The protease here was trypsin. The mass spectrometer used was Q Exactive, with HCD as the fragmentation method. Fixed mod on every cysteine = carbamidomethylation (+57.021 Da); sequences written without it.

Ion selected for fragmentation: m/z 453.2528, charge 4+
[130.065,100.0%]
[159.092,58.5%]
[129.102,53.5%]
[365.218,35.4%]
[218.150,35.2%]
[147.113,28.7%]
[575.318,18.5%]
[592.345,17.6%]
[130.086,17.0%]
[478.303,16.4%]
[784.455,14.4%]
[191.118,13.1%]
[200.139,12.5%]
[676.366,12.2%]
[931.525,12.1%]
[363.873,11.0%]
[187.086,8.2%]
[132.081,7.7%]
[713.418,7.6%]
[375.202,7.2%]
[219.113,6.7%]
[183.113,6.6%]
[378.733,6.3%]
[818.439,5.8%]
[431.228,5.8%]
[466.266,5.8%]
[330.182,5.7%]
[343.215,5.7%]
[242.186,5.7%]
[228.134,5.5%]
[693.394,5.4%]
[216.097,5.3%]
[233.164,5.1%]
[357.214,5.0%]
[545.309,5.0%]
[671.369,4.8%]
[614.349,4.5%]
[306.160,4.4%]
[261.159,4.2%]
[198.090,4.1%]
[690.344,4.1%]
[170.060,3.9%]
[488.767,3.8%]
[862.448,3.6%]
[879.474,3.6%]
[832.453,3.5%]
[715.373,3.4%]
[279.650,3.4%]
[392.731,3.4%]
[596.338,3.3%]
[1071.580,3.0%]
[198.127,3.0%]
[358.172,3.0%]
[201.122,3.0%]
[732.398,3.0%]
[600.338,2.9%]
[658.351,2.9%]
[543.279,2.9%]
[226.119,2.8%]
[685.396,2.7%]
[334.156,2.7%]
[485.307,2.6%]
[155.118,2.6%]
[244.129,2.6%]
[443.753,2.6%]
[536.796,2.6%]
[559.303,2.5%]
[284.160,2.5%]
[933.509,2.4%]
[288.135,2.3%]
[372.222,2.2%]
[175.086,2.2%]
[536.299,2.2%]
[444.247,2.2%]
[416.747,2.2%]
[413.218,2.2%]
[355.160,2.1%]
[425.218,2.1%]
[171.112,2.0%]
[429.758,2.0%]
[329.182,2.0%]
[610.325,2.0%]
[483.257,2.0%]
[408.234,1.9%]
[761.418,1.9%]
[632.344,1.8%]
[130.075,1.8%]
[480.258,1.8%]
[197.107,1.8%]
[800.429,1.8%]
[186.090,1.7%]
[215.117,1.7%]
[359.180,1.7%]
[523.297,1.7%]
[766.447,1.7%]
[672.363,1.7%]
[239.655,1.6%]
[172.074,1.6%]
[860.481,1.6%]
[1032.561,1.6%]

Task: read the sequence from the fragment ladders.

For the precursor at m/z 453.2528 in charge state 4+, the neutral mass is 1808.982 Da.

Start at 19.018 (water plus a proton) and follow the y series from the C-terminus:
y1 147.113: +128.095 = K
y2 218.150: +71.037 = A
y3 365.218: +147.068 = F
y4 478.303: +113.085 = L/I
y5 592.345: +114.042 = N
y6 693.394: +101.049 = T
y7 879.474: +186.080 = W
Beyond the last y ion, up to the whole peptide (MH+): 930.52 = a gap, left open

b ladder (N-terminus first), start = proton (1.007):
b2 242.186: +241.179 = possibly K + L/I (order not shown)
b3 357.214: +115.028 = D
b4 485.307: +128.093 = K
b5 614.349: +129.042 = E
b6 713.418: +99.069 = V
b7 784.455: +71.037 = A
b8 931.525: +147.070 = F

Combined: [241.179 Da]DKEVAFWTNLFAK. These steps give only the mass of each gap. Leu and Ile weigh the same, so both are written L.

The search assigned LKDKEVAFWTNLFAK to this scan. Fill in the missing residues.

241.179: LK, 241.179 by calculation
Total: 1808.983 Da calculated, 1808.982 Da from the precursor.

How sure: almost certain
Explained peaks:
  159.092 immonium W
  129.102 y1-18
  365.218 y3
  218.150 y2
  147.113 y1
  575.318 y5-17
  592.345 y5
  130.086 y1-17
  478.303 y4
  784.455 b7
  191.118 internal AF-28
  200.139 y2-18
  676.366 y6-17
  931.525 b8
  713.418 b6
  375.202 internal NLF
  219.113 internal AF
  183.113 y3^2+
  466.266 b8^2+
  242.186 b2
  228.134 internal NL
  693.394 y6
  216.097 internal TN
  233.164 internal LF-28
  357.214 b3
  614.349 b5
  306.160 internal FW-28
  261.159 internal LF
  862.448 y7-17
  879.474 y7
  392.731 b7^2+
  596.338 b5-18
  201.122 y2-17
  334.156 internal FW
  485.307 b4
  244.129 internal KD
  559.303 b9^2+
  288.135 internal WT
  372.222 internal KDK
  171.112 internal VA
  329.182 internal TNL
  766.447 b7-18
  239.655 y4^2+